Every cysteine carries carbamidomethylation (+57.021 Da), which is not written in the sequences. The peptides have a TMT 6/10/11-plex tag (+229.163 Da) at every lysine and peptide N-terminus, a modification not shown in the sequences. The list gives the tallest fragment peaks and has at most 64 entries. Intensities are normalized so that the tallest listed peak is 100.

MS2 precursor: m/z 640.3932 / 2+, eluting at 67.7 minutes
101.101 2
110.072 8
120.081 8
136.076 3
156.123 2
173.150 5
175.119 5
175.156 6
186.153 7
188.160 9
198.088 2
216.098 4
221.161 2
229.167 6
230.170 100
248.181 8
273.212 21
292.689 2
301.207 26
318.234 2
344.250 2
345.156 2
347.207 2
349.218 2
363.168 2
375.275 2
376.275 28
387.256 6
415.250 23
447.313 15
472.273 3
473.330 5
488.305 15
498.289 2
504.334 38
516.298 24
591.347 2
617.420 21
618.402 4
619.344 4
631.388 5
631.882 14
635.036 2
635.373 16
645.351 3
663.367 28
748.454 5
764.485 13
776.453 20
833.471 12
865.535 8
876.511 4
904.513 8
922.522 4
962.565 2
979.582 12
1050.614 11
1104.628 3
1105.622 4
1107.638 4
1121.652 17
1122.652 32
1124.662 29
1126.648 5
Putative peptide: ANTFLGAK (confidence 99%)
Modified residues: only the fixed ones
Molecular formula: C53[13C]8H100N12[15N]2O15
Calculated mass: 1278.7702 Da
Precursor error: +1.3 ppm
Backbone bonds with an ion: 7 of 7
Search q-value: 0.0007
Neutral mass: 1278.772 Da
Marked peaks: Imm-F at 120.081, NT-18 internal at 198.088, NT internal at 216.098, cleaved tag at 230.170, a1 at 273.212, b1 at 301.207, NTF-18 internal at 345.156, NTF internal at 363.168, y1 at 376.275, a2 at 387.256, b2 at 415.250, y2 at 447.313, a3 at 488.305, b3-18 at 498.289, y3 at 504.334, b3 at 516.298, y4 at 617.420, p-18^2 at 631.388, p-17^2 at 631.882, a4 at 635.373, b4-18 at 645.351, b4 at 663.367, a5 at 748.454, y5 at 764.485, b5 at 776.453, b6 at 833.471, y6 at 865.535, a7 at 876.511, b7 at 904.513, y7 at 979.582

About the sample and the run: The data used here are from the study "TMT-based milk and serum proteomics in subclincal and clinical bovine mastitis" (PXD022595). Origin (species): Bos taurus. Sample conditions: material: serum. The sample was digested using trypsin. The instrument used was Q Exactive.